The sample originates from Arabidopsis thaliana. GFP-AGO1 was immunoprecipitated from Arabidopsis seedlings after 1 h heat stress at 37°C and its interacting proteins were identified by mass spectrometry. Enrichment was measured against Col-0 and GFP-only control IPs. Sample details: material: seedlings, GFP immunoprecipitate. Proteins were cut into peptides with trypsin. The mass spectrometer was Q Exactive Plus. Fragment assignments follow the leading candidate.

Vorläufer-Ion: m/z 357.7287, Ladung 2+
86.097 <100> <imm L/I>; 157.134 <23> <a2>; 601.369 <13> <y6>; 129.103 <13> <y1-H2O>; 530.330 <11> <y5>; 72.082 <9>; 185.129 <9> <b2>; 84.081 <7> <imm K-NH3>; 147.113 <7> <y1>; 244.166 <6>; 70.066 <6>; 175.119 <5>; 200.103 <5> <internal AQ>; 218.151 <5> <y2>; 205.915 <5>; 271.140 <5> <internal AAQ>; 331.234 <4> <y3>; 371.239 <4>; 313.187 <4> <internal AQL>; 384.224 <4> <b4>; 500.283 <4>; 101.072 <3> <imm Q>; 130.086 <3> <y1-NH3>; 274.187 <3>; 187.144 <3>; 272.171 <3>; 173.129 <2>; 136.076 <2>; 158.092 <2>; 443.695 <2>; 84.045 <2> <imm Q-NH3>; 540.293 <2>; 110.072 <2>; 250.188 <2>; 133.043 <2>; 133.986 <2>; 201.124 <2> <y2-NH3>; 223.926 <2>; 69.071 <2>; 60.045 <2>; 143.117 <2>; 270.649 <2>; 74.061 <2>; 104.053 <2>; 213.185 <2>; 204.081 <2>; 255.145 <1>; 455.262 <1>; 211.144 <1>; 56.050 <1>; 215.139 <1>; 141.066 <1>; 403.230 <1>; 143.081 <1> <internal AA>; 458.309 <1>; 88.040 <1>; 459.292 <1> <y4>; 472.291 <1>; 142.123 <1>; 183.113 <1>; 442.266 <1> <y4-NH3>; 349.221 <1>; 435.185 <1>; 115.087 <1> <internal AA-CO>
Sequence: LAAQLAK
Certainty: 99%
Formula: C32H59N9O9
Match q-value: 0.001
Observed mass: 713.443 Da
Order not shown by the fragments: none